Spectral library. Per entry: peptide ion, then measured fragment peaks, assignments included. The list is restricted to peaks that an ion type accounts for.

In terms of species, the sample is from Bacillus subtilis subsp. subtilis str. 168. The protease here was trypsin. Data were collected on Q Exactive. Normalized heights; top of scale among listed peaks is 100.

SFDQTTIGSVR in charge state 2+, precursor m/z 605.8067
101.072 7 immonium Q
112.088 2 immonium R-NH3
120.082 20 immonium F
157.109 3 y1-H2O
158.093 3 y1-NH3
175.120 20 y1
207.114 100 a2
235.110 22 b2
244.093 9 internal DQ
350.137 7 b3
361.214 2 y3
418.241 21 y4
531.330 14 y5
632.378 29 y6
733.422 37 y7
844.450 6 y8-NH3
861.483 9 y8
959.499 3 y9-NH3
976.516 29 y9
How sure: very high

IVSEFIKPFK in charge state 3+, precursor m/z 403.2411
120.081 44 immonium F
129.103 77 y1-H2O
130.087 16 y1-NH3
147.114 32 y1
159.112 15 internal VS-CO
185.165 100 a2
187.109 23 internal VS
189.088 40 internal SE-CO
213.159 13 b2
217.082 58 internal SE
242.185 16 internal IK
364.153 32 internal SEF
390.251 27 y6++
391.235 73 y3
498.282 33 y8++
519.332 38 y4
632.409 25 y5
779.484 25 y6
How sure: very high

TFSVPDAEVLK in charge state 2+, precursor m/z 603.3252
102.056 3 immonium E
120.082 25 immonium F
129.103 9 y1-H2O
130.087 6 y1-NH3
147.114 11 y1
159.114 5 internal SV-CO
169.100 2 internal SV-H2O
187.109 3 internal SV
197.130 2 internal VP
201.124 7 internal EV-CO
213.089 2 internal PD
221.130 100 a2
229.121 2 internal EV
231.114 1 b2-H2O
235.109 3 internal FS
249.125 34 b2
260.198 5 y2
284.126 5 internal PDA
300.157 3 internal AEV
312.160 1 internal VPD
318.147 49 b3-H2O
336.158 16 b3
359.267 5 y3
413.169 14 internal PDAE
417.215 4 b4-H2O
488.315 2 y4
512.239 19 internal PDAEV
559.346 9 y5
625.323 5 internal PDAEVL
674.381 2 y6
771.429 63 y7
870.499 4 y8
957.531 26 y9
How sure: very high

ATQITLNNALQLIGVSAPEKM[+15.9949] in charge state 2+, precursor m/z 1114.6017
101.071 38 immonium Q
155.081 22 b2-H2O
169.098 5 internal AP
197.128 8 internal IT-H2O
212.102 5 internal TQ-H2O
215.138 11 internal IT
227.103 21 internal PE
228.133 5 internal LN
230.114 6 internal TQ
242.148 9 internal QI
283.140 36 b3-H2O
294.147 35 y2
301.151 45 b3
355.197 33 internal PEK
414.234 16 b4
497.271 16 b5-H2O
515.281 11 b5
520.244 100 y4
591.280 27 y5
610.346 7 b6-H2O
678.310 41 y6
770.404 18 y8-CH4SO
777.375 6 y7
834.405 57 y8
927.483 7 b9
947.481 14 y9
1060.565 7 y10
1301.719 10 y12
1600.826 7 y15
How sure: very high

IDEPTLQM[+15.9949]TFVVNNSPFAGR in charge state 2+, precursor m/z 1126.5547
175.118 22 y1
181.097 32 internal PT-H2O
199.107 28 internal PT
229.119 15 b2
232.140 29 y2
242.150 10 internal LQ
303.178 9 y3
440.252 12 internal PTLQ
538.253 27 b5-H2O
547.301 90 y5
748.369 13 y7
862.411 100 y8
961.477 86 y9
1060.557 27 y10
1207.617 56 y11
1308.664 63 y12
How sure: very high